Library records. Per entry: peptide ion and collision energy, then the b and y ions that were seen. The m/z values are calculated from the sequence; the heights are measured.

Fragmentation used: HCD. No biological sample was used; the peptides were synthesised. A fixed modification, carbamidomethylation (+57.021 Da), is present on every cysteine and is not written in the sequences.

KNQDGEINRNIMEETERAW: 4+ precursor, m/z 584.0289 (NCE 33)
205.097: 30 [y1]
243.145: 6 [b2]
243.619: 1 [b4^2+]
272.130: 2 [b5^2+]
276.134: 6 [y2]
331.666: 11 [y5^2+]
336.651: 2 [b6^2+]
371.204: 4 [b3]
393.193: 2 [b7^2+]
428.221: 2 [b11^3+]
432.235: 19 [y3]
486.231: 12 [b4]
526.229: 2 [y8^2+]
528.265: 9 [b9^2+]
543.252: 8 [b5]
561.278: 36 [y4]
585.286: 100 [b10^2+]
641.829: 81 [b11^2+]
662.326: 55 [y5]
672.295: 15 [b6]
686.660: 4 [b17^3+]
707.349: 20 [b12^2+]
710.340: 1 [b18^3+]
771.870: 15 [b13^2+]
774.865: 7 [y12^2+]
785.379: 1 [b7]
791.368: 29 [y6]
831.407: 4 [y13^2+]
836.391: 4 [b14^2+]
920.411: 27 [y7]
1051.451: 2 [y8]

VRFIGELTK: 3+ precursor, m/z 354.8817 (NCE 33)
147.113: 51 [y1]
248.160: 89 [y2]
256.177: 100 [b2]
361.245: 36 [y3]
403.245: 65 [b3]
490.287: 9 [y4]
516.329: 12 [b4]
547.309: 43 [y5]
573.351: 30 [b5]
702.393: 15 [b6]

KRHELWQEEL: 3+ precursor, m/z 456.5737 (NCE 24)
132.102: 25 [y1]
261.145: 2 [y2]
332.698: 2 [b5^2+]
425.738: 7 [b6^2+]
489.767: 25 [b7^2+]
551.305: 1 [b4]
554.288: 64 [b8^2+]
618.810: 100 [b9^2+]
664.389: 2 [b5]
850.468: 2 [b6]

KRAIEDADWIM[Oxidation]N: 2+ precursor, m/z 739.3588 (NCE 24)
133.061: 4 [y1]
280.096: 96 [y2]
285.203: 2 [b2]
393.180: 22 [y3]
450.233: 2 [b8^2+]
469.325: 5 [b4]
543.272: 19 [b9^2+]
579.260: 18 [y4]
598.367: 8 [b5]
599.814: 36 [b10^2+]
673.332: 100 [b11^2+]
694.286: 3 [y5]
713.394: 20 [b6]
765.324: 6 [y6]
784.431: 7 [b7]
880.351: 2 [y7]
899.458: 37 [b8]
1085.537: 24 [b9]
1198.621: 49 [b10]

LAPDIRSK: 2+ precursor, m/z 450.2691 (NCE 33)
147.113: 2 [y1]
185.128: 9 [b2]
358.208: 100 [y6^2+]
390.246: 3 [y3]
393.727: 7 [y7^2+]
503.330: 38 [y4]
618.357: 29 [y5]
715.410: 36 [y6]
786.447: 7 [y7]

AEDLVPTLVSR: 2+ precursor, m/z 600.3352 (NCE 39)
175.119: 8 [y1]
201.087: 20 [b2]
262.151: 3 [y2]
316.114: 64 [b3]
336.706: 2 [y6^2+]
361.219: 2 [y3]
429.198: 6 [b4]
474.303: 2 [y4]
575.351: 3 [y5]
672.404: 100 [y6]
771.472: 15 [y7]
884.556: 5 [y8]
999.583: 8 [y9]

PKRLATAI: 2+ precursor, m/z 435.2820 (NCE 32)
132.102: 87 [y1]
203.139: 48 [y2]
226.155: 5 [b2]
283.692: 13 [b5^2+]
304.187: 4 [y3]
334.216: 45 [b6^2+]
369.735: 100 [b7^2+]
382.256: 17 [b3]
386.756: 4 [y7^2+]
495.340: 8 [b4]
566.377: 41 [b5]
644.409: 32 [y6]
667.425: 40 [b6]
738.462: 90 [b7]
772.504: 52 [y7]

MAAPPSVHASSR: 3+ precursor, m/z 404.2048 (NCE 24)
203.085: 14 [b2]
274.122: 6 [b3]
279.143: 2 [y5^2+]
349.183: 1 [y3]
372.193: 2 [y7^2+]
420.220: 4 [y4]
420.720: 22 [y8^2+]
469.246: 100 [y9^2+]
504.765: 14 [y10^2+]
540.283: 4 [y11^2+]
557.279: 5 [y5]
743.379: 3 [y7]
840.432: 22 [y8]
937.485: 2 [y9]

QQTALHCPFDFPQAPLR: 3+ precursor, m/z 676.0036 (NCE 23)
175.119: 3 [y1]
257.124: 8 [b2]
340.180: 4 [b6^2+]
341.206: 76 [y6^2+]
385.256: 11 [y3]
414.740: 20 [y7^2+]
420.195: 6 [b7^2+]
456.293: 10 [y4]
542.256: 3 [b9^2+]
584.352: 15 [y5]
594.314: 21 [y10^2+]
599.769: 10 [b10^2+]
673.303: 10 [b11^2+]
674.329: 16 [y11^2+]
679.352: 2 [b6]
681.404: 100 [y6]
742.859: 5 [y12^2+]
799.401: 7 [y13^2+]
821.378: 6 [b14^2+]
828.473: 21 [y7]
834.919: 9 [y14^2+]
839.383: 5 [b7]
885.443: 41 [y15^2+]
943.500: 19 [y8]
949.473: 4 [y16^2+]
1090.568: 3 [y9]
1187.621: 15 [y10]
1198.531: 1 [b10]
1345.599: 6 [b11]